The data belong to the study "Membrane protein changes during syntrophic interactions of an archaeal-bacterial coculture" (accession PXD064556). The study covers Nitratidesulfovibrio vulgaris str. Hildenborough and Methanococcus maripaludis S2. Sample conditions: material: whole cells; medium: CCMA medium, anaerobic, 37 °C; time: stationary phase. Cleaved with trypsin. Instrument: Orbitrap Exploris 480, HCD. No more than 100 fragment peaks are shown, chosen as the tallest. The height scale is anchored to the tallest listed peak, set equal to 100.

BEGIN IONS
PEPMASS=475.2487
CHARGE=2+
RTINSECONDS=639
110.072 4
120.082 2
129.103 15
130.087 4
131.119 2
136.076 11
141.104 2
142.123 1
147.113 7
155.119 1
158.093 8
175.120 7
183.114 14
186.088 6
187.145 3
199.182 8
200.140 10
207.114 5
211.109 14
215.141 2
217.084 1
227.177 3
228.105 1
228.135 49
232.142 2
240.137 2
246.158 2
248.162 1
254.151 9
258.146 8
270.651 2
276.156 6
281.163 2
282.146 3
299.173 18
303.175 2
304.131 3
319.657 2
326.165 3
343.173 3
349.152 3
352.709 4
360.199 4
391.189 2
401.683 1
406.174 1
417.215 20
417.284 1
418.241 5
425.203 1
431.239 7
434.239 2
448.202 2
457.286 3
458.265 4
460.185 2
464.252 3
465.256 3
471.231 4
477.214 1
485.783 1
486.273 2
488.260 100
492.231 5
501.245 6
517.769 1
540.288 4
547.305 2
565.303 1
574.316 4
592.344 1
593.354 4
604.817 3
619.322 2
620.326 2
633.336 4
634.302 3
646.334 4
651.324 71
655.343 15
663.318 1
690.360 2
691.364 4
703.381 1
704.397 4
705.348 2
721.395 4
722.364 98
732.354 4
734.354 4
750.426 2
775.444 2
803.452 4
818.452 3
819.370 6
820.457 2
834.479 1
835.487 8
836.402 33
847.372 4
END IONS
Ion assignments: 175.120 -> y1 +R, 246.158 -> y2 +A, 360.199 -> y3 +N, 431.239 -> y4 +A, 488.260 -> y5 +G, 651.324 -> y6 +Y, 326.165 -> y6²⁺, 722.364 -> y7 +A, 836.402 -> y8 +N, 228.135 -> b2 +LN, 299.173 -> b3 +A, 158.093 -> y1-NH3, 343.173 -> y3-NH3, 471.231 -> y5-NH3, 634.302 -> y6-NH3, 819.370 -> y8-NH3, 211.109 -> b2-NH3, 281.163 -> b3-H2O, 282.146 -> b3-NH3, 501.245 -> b5-H2O, 200.140 -> a2, 186.088 -> int. NA, 349.152 -> int. NAY, 406.174 -> int. NAYG, 136.076 -> imm. Y
Potential peptides:
1. LNAYGANAR, 99%
Calculated monoisotopic mass: 948.4777 Da; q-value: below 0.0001; Source protein: UDP-N-acetylmuramate--L-alanine ligase (murC, P61678); Protein positions: 142-150; Observed mass: 948.483 Da; Residues whose order the peaks leave open: none
Likely co-fragmented peptide: LTDRFVAKTDEK/3 at m/z 474.93, with 147.113 -> y1, 215.141 -> b2, 276.156 -> y2, 486.273 -> b4, 492.231 -> y4, 620.326 -> y5, 633.336 -> b5, 691.364 -> y6